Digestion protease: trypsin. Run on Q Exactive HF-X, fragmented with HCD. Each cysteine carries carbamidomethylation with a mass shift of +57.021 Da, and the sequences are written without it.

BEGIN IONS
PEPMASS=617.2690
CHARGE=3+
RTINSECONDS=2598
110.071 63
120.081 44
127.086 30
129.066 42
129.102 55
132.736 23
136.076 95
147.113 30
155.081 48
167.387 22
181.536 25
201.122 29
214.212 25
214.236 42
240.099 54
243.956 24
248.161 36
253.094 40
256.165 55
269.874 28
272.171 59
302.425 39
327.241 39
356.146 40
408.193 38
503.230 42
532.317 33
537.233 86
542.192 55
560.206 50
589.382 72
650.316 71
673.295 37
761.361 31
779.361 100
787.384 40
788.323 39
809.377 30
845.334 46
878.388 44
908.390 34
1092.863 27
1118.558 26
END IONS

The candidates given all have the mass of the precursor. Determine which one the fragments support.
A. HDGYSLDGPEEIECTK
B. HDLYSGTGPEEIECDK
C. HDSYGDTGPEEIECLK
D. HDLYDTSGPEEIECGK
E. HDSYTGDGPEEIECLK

(A)
Matched fragment ions of the b and y series: 13 for A, 3 for B, 3 for C, 2 for D and 2 for E.

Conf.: 99%
Annotation: 110.071: imm(H), 127.086: internal-GP-CO, 129.102: y1-H2O, 136.076: imm(Y), 147.113: y1, 155.081: internal-GP, 201.122: internal-SL, 248.161: y2, 253.094: b2, 356.146: internal-PEE, 408.193: y3, 503.230: y8++, 537.233: y4, 542.192: b5-H2O, 560.206: b5, 650.316: y5, 673.295: b6, 761.361: y6-H2O, 779.361: y6, 788.323: b7, 845.334: b8, 908.390: y7